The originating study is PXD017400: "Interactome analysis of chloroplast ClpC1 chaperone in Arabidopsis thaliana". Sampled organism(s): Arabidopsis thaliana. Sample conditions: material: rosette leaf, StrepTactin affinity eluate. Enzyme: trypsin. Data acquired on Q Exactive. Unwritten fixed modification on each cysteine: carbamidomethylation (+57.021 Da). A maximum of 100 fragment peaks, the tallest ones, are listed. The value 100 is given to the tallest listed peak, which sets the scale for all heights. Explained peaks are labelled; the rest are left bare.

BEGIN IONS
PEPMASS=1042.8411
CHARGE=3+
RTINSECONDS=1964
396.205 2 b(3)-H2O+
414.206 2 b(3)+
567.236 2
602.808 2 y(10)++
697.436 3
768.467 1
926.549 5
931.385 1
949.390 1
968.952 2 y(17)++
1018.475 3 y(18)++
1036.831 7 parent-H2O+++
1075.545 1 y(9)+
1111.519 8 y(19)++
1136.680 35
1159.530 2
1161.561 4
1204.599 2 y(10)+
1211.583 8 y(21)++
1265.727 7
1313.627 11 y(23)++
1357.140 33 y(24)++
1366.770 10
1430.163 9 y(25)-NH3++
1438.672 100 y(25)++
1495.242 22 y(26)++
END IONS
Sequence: HLYSGFTVWVSQTEATDEESAKEEARR (very likely, 90%)
Modified residues: none; Precursor mass error: +10.4 ppm; Share of listed intensity explained: 75%; Cleavages seen: 10 of 26; Neutral mass: 3125.501 Da; Order not fixed by the main ion series: G5-F6, T7-V8, S11-D17, E19-R27